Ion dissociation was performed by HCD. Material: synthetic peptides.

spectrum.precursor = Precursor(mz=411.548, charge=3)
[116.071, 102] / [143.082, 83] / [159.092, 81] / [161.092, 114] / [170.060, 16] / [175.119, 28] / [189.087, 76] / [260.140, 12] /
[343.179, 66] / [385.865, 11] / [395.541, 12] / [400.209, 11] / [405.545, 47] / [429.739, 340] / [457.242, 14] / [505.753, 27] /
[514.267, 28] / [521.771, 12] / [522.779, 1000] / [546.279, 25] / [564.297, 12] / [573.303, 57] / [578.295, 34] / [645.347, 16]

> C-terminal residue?
Arginine, symbol R.

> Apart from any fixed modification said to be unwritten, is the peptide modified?
No reportable modification.

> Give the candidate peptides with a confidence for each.
STWGRVGGWAR - 99%

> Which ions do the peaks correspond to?
immonium W 159.092, a2 161.092, y1 175.119, b2 189.087, WGR internal 400.209, p-H2O(3+) 405.545, y8(2+) 429.739, y9-NH3(2+) 514.267, y9(2+) 522.779, y5 546.279, y10-H2O(2+) 564.297, y10(2+) 573.303, y6 645.347

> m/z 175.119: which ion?
The peak at m/z 175.119 is the ion y1, which here means the last residue (R), charge 1+.

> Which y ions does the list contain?
y1, y5, y6, y8, y9 and y10.